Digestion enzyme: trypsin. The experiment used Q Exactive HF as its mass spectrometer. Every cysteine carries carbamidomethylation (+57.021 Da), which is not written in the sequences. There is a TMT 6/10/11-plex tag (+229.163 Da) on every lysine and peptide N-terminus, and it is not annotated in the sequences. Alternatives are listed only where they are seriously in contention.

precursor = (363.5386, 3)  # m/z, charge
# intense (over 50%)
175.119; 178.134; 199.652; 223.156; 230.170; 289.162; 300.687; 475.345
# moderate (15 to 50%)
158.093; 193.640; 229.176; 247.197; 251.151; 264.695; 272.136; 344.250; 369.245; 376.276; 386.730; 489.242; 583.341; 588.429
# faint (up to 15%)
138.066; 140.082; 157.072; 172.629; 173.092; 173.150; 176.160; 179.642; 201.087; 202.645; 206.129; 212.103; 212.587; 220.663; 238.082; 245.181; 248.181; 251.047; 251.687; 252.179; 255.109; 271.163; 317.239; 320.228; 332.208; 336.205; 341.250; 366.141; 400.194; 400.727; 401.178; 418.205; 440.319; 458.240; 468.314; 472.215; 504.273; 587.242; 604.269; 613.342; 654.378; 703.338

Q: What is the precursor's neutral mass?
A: In daltons, 1087.594, from (m/z − 1.00728) × 3.

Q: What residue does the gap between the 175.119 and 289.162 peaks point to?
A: The difference is 114.043, which corresponds to asparagine (N), residue mass 114.043.

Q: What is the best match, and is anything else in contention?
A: RVDAENR (high, 99%)

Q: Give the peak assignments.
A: y_1-NH3 at 158.093; y_1 at 175.119; b_1++ at 193.640; intact tag at 230.170; y_2-NH3 at 272.136; y_2 at 289.162; b_3++ at 300.687; b_4++ at 336.205; y_3-H2O at 400.194; b_5++ at 400.727; y_3-NH3 at 401.178; y_3 at 418.205; b_2-NH3 at 468.314; y_4-NH3 at 472.215; y_4 at 489.242; b_3-NH3 at 583.341; y_5-NH3 at 587.242; y_5 at 604.269; b_4-NH3 at 654.378; y_6 at 703.338

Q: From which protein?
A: Prelamin-A/C (Lmna, P48678), residues 190 to 196.

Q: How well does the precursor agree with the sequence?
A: The calculated m/z comes out at 363.5385, for an error of +0.2 ppm.

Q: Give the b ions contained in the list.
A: b1, b3, b4 and b5.

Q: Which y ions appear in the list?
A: y1, y2, y3, y4, y5 and y6.